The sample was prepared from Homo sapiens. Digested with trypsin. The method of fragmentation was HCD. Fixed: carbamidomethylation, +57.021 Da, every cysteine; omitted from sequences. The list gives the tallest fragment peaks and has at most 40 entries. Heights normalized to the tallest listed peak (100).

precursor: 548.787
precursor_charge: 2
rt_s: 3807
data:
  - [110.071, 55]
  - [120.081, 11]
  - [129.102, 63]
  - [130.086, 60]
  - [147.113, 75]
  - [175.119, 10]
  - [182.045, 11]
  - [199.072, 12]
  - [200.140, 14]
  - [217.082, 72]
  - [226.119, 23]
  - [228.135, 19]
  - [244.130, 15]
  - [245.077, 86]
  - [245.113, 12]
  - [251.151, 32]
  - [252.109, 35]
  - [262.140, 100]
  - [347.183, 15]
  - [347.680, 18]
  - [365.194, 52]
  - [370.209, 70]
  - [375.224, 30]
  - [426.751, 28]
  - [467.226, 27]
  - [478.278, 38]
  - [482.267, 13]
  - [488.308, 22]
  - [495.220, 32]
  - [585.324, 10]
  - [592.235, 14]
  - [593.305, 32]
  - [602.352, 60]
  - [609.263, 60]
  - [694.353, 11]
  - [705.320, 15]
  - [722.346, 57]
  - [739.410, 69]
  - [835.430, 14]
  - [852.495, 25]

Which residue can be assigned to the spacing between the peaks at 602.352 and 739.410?
Peak-to-peak difference 137.058; matches histidine (H), residue mass 137.059.

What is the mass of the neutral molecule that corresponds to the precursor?
1095.559 Da [(m/z − 1.00728) × 2].

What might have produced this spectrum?
N[Deamidated]ELHNLLDK
Estimated probability: 99%
Competing matches: n/a

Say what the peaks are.
* 147.113 = y1
* 262.140 = y2
* 375.224 = y3
* 488.308 = y4
* 602.352 = y5
* 739.410 = y6
* 370.209 = y6 2+
* 852.495 = y7
* 426.751 = y7 2+
* 245.077 = b2
* 495.220 = b4
* 609.263 = b5
* 722.346 = b6
* 835.430 = b7
* 129.102 = y1-H2O
* 130.086 = y1-NH3
* 244.130 = y2-H2O
* 245.113 = y2-NH3
* 585.324 = y5-NH3
* 482.267 = y8-H2O 2+
* 592.235 = b5-NH3
* 705.320 = b6-NH3
* 217.082 = a2
* 467.226 = a4
* 694.353 = a6
* 200.140 = int. NL-CO
* 228.135 = int. NL
* 251.151 = int. LH
* 252.109 = int. HN
* 365.194 = int. LHN
* 478.278 = int. LHNL
* 110.071 = imm. H

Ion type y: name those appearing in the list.
y1, y2, y3, y4, y5, y6 and y7.

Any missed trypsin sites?
No.